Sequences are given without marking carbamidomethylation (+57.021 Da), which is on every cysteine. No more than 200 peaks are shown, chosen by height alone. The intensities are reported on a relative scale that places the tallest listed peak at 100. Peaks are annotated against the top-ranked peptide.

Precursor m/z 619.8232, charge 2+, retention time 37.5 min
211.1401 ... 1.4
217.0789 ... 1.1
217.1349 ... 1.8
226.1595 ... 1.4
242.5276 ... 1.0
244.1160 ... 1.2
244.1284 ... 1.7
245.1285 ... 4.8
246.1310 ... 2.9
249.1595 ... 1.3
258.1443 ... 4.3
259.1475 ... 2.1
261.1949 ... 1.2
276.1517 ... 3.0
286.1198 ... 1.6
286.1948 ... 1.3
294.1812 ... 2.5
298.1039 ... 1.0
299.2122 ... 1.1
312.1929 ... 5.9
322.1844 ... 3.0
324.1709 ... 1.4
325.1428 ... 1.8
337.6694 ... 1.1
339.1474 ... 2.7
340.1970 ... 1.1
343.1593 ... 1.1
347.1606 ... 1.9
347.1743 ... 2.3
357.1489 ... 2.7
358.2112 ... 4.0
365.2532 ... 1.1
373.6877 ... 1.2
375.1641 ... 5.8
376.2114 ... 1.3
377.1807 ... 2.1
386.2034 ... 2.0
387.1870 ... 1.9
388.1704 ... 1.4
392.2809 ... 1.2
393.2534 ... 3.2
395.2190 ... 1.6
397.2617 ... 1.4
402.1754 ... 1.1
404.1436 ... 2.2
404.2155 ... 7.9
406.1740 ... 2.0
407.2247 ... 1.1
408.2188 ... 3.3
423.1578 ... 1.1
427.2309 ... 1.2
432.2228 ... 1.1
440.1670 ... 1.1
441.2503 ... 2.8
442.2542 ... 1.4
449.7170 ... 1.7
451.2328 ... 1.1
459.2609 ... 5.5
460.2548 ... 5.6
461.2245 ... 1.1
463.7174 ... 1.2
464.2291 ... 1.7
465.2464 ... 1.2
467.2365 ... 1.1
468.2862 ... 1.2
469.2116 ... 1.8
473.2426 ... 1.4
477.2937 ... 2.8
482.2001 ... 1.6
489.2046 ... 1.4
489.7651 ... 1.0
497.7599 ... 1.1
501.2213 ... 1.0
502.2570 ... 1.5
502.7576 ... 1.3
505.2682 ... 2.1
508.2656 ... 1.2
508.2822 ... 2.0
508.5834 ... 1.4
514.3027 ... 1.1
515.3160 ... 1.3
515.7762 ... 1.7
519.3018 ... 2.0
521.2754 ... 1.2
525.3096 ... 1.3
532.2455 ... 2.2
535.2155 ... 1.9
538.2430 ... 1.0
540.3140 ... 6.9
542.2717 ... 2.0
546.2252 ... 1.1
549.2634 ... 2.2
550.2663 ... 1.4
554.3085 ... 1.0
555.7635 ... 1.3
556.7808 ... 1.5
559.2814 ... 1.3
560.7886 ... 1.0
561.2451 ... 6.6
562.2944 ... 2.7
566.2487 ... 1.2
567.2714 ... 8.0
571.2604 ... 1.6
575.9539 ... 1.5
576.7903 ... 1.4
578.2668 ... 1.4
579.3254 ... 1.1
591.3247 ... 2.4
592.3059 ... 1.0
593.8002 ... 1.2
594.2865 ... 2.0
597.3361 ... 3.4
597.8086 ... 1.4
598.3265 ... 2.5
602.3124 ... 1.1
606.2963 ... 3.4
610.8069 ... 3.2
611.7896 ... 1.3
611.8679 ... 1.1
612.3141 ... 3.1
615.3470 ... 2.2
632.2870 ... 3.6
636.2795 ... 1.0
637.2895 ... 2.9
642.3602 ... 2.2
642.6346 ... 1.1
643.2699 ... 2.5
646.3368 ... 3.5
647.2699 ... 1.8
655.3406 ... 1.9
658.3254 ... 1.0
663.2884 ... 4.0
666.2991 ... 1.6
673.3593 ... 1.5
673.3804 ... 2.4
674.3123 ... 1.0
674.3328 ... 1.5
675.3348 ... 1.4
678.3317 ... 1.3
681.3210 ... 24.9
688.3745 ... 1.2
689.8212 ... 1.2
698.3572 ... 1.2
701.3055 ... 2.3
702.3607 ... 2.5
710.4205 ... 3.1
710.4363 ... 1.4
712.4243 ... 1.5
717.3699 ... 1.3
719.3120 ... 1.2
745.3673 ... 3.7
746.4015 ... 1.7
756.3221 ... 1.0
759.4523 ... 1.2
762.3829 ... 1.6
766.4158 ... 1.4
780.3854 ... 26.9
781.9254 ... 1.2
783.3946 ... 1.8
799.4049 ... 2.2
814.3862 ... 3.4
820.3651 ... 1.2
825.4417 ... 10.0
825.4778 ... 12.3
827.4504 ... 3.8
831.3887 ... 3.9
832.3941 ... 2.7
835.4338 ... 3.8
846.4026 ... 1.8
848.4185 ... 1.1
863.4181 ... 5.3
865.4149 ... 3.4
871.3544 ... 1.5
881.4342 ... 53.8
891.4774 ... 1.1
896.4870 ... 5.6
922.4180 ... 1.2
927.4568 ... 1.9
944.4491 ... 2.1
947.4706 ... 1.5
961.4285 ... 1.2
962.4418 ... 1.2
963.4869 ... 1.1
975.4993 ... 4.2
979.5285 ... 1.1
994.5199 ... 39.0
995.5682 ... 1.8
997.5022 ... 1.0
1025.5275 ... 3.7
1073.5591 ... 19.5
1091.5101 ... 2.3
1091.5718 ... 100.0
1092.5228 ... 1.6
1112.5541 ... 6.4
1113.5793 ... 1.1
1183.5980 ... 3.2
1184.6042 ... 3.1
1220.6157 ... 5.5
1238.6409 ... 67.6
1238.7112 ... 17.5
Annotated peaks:
m/z 276.1517: y2+ +EK
m/z 404.2155: y3+ +Q
m/z 567.2714: y4+ +Y
m/z 681.3210: y5+ +N
m/z 780.3854: y6+ +V
m/z 881.4342: y7+ +T
m/z 994.5199: y8+ +L
m/z 497.7599: y8++
m/z 1091.5718: y9+ +P
m/z 245.1285: b2+ +FP
m/z 358.2112: b3+ +L
m/z 459.2609: b4+ +T
m/z 835.4338: b7+ +VNY
m/z 963.4869: b8+ +Q
m/z 258.1443: y2-H2O+
m/z 386.2034: y3-H2O+
m/z 387.1870: y3-NH3+
m/z 549.2634: y4-H2O+
m/z 762.3829: y6-H2O+
m/z 863.4181: y7-H2O+
m/z 432.2228: y7-H2O++
m/z 1073.5591: y9-H2O+
m/z 340.1970: b3-H2O+
m/z 441.2503: b4-H2O+
m/z 540.3140: b5-H2O+
m/z 655.3406: b6-NH3+
m/z 217.1349: a2+
m/z 1238.6409: precursor+
m/z 294.1812: int(PLT-H2O)
m/z 312.1929: int(PLT)
m/z 377.1807: int(VNY)
m/z 406.1740: int(NYQ)
m/z 535.2155: int(NYQE)
m/z 442.2542: b4-H2O+ M+1
m/z 550.2663: y4-H2O+ M+1
Leading candidate: FPLTVNYQEK
Reliability: high
Mods: none; Monoisotopic mass: 1237.6343 Da; Precursor error: -2.0 ppm; Protein match: Polyribonucleotide nucleotidyltransferase (pnp, B8GWZ0); Taxon: Caulobacter vibrioides; Measured neutral mass: 1237.632 Da; Specificity: one end was not made by the enzyme; Order not shown by the fragments: E9-K10

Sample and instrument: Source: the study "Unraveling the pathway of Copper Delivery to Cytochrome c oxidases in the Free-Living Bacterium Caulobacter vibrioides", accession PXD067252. Species: Caulobacter vibrioides NA1000. The sample: strain: NA1000; material: whole cells. Enzymatic digestion was performed using trypsin. Instrument for these spectra: timsTOF Pro.